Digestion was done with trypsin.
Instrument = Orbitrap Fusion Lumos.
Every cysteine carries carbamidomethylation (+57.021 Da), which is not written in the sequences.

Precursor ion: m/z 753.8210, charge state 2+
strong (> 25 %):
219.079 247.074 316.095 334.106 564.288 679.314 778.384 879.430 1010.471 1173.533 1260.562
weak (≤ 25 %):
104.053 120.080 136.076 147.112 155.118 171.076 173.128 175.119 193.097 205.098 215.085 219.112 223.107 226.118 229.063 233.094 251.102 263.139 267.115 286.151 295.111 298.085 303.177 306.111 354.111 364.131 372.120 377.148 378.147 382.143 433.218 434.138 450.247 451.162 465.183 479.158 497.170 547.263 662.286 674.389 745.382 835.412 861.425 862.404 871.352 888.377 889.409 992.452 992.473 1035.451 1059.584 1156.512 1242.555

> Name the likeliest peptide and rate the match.
1. DMSYMTVDNFQR 99%

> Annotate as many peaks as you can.
mz,ion
104.053,imm M
120.080,imm F
136.076,imm Y
175.119,y1
205.098,internal-MT-CO
215.085,internal-MT-H2O
219.079,a2
223.107,internal-SY-CO
229.063,b2-H2O
233.094,internal-MT
247.074,b2
251.102,internal-SY
267.115,internal-YM-CO
286.151,y2-NH3
295.111,internal-YM
303.177,y2
306.111,a3
316.095,b3-H2O
334.106,b3
364.131,internal-MSY-H2O
377.148,internal-DNF
382.143,internal-MSY
433.218,y3-NH3
450.247,y3
479.158,b4-H2O
497.170,b4
547.263,y4-NH3
564.288,y4
662.286,y5-NH3
679.314,y5
778.384,y6
861.425,y7-H2O
862.404,y7-NH3
879.430,y7
992.452,y8-H2O
1010.471,y8
1156.512,y9-NH3
1173.533,y9
1242.555,y10-H2O
1260.562,y10

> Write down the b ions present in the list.
b2, b3 and b4.

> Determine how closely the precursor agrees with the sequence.
The theoretical value, m/z 753.8212, yields a relative error of -0.3 ppm.

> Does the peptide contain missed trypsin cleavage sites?
No.